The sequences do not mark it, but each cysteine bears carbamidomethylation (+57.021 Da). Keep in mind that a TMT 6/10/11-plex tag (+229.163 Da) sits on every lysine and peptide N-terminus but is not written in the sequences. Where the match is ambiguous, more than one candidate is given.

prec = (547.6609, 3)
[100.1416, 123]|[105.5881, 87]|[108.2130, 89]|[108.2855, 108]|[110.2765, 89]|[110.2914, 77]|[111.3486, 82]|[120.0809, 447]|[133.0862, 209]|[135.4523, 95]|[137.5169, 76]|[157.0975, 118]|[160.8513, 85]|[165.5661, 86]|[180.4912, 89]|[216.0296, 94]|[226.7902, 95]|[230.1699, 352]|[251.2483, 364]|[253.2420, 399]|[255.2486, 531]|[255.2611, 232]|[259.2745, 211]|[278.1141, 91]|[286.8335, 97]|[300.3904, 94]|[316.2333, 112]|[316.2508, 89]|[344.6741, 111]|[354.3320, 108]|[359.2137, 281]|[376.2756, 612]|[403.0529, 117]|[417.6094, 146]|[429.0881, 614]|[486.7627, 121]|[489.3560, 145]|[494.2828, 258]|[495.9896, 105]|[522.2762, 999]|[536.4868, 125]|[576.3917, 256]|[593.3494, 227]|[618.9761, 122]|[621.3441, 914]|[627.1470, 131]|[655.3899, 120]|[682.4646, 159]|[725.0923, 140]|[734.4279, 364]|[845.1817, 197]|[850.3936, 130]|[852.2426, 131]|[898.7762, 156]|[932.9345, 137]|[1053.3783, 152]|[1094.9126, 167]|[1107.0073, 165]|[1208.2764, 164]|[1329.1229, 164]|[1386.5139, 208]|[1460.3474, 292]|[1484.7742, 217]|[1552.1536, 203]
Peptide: EYVLPSFSIK
Match probability: 99%
PTMs: only the fixed ones; Calculated monoisotopic mass: 1639.9591 Da; Share of listed intensity explained: 37%; Bond coverage: 7 of 9; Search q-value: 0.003; Precursor neutral mass: 1639.961 Da; Order not fixed by the main ion series: P5-F7
Marked peaks: [(120.0809, "imm. F"), (230.1699, "intact tag"), (359.2137, "b1"), (376.2756, "y1"), (489.3560, "y2"), (494.2828, "a2"), (522.2762, "b2"), (576.3917, "y3"), (593.3494, "a3"), (621.3441, "b3"), (734.4279, "b4")]

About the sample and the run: The biological source of the sample is Cyprinodon variegatus. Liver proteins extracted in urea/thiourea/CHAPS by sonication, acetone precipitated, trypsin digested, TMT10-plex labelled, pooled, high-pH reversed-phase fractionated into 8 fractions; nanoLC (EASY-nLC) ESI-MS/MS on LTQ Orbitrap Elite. Conditions of this sample: run type: fraction series; material: liver; sex: male; TMT mix: 5 ethinyl estradiol 100 ng/L pools and 5 solvent control (DMSO) pools; time: 7 days exposure. Protease: trypsin. The instrument used was LTQ Orbitrap Elite.